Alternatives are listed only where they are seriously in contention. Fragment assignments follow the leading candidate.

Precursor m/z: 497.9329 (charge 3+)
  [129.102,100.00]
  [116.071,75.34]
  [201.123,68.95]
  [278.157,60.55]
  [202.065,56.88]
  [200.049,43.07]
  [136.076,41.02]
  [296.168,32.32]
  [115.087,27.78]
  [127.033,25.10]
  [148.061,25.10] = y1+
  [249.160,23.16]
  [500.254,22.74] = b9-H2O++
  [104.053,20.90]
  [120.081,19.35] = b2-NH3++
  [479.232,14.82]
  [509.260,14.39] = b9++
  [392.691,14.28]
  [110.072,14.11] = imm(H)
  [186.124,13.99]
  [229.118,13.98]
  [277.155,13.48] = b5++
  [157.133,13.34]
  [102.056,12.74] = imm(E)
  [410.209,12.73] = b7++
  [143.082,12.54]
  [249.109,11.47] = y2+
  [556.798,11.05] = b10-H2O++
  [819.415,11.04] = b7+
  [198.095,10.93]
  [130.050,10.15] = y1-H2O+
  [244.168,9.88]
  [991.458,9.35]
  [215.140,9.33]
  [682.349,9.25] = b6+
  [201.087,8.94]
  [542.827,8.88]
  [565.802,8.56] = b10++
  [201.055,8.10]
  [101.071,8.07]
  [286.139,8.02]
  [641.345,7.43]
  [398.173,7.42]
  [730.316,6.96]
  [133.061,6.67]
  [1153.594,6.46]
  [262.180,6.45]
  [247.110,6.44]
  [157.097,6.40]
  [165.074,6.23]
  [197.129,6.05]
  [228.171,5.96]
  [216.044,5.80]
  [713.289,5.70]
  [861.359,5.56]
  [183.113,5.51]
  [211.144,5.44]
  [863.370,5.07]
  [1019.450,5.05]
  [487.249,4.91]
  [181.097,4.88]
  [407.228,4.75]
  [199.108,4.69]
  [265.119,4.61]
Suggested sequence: RVAPEEHPTLLTE [0.99]
Modifications: none
Theoretical neutral mass: 1490.7729 Da
Bond coverage: 7 of 12
Protein match: Skeletal muscle alpha-actin (Q6TKP3)
Protein positions: 97-109
Observed mass: 1490.777 Da
Order not fixed by the main ion series: R1-E5, P8-T9

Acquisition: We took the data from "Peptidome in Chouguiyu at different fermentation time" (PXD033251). The sample was sourced from Siniperca chuatsi. Conditions of this sample: material: fermented fish (Chouguiyu); treatment: spontaneous fermentation; time: 8 days fermentation; extract: peptide extract (0.01 M HCl, ethanol deproteinised). The experiment did not involve protease digestion of the sample. Instrument: Q Exactive HF; fragmentation: HCD.